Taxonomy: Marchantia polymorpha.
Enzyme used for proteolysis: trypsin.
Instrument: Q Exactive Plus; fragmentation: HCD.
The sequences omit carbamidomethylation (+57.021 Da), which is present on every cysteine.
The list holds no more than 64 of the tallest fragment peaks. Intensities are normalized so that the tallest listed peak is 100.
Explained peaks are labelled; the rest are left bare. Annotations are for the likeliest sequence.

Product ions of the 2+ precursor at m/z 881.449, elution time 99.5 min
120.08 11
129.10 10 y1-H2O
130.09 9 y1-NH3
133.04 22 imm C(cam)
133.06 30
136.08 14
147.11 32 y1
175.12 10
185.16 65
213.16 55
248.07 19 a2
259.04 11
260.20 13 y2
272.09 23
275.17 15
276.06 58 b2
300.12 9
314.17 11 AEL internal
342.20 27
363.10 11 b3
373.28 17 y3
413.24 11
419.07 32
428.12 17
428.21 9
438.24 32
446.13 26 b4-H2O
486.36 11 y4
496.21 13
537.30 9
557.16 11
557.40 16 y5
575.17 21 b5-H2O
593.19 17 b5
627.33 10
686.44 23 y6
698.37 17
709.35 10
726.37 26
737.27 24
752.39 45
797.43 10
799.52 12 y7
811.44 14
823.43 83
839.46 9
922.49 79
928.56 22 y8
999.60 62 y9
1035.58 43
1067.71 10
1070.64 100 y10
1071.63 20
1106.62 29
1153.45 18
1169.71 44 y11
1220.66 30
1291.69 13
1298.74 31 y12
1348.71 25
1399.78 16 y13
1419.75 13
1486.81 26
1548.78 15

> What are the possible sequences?
DCSTEVAAELEALLLK
ID confidence: high
Lower-ranked matches: none close
Probably mixed in: VIEAGANALVAGSAVYGAK (2+, m/z 880.98): 213.16: b2, 275.17: y3, 342.20: b3, 413.24: b4, 438.24: y4, 537.30: y5, 726.37: b8, 752.39: y8, 823.43: y9, 839.46: b9, 922.49: y10, 1035.58: y11, 1106.62: y12, 1220.66: y13, 1291.69: y14, 1348.71: y15, 1419.75: y16